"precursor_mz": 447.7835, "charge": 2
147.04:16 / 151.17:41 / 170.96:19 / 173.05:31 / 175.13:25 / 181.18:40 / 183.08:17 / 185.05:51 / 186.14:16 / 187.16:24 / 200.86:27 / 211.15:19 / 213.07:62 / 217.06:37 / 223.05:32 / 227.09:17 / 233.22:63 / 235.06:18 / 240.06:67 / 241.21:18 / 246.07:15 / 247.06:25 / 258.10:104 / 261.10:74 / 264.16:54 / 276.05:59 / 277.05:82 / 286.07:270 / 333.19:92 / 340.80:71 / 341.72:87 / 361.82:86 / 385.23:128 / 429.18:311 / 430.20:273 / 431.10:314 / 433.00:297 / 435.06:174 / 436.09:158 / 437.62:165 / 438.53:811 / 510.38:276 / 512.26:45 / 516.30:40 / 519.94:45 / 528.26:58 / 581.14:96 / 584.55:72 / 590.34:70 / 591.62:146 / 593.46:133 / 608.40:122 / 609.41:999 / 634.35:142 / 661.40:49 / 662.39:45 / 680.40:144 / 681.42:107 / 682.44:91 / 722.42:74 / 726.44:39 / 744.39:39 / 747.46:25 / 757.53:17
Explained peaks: 151.17 is y(1) +K(+4.03), 264.16 is y(2) +L, 510.38 is y(4) +FV, 609.41 is y(5) +V, 722.42 is y(6) +I, 361.82 is y(6)^2, 173.05 is b(2) +DG, 286.07 is b(3) +I, 385.23 is b(4) +V, 744.39 is b(7) +FVL, 726.44 is b(7)-H2O, 258.10 is a(3), 438.53 is prec-H2O^2
Proposed peptide: DGIVFVLK(+4.03)
Confidence: near certain, 98%
Alternatives: none close
Mods: a SILAC label on K8 | Precursor error: +0.0 ppm | Matched intensity: 41% | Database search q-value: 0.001 | Protein: Vang-like protein 1 (VANGL1, Q8TAA9) | Position in protein: 477-484 | Species: Homo sapiens | Measured neutral mass: 893.552 Da | Residues whose order the peaks leave open: D1-G2, F5-V6

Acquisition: Organism: Homo sapiens. Affinity purification of GFP-tagged H/ACA RNP proteins (NAF1, NHP2, GAR1) from inducible HEK293 cells with SILAC labelling against control cells without the tagged protein. The aim is to map the interactome and the assembly intermediates of box H/ACA RNPs. Sample conditions: strain: Flp-In T-REx 293; material: cells; time: 3 h induction. Enzymatic digestion was performed using trypsin. What were the spectra measured on? LTQ Orbitrap Elite. Fragment m/z values are accurate only to about 0.5.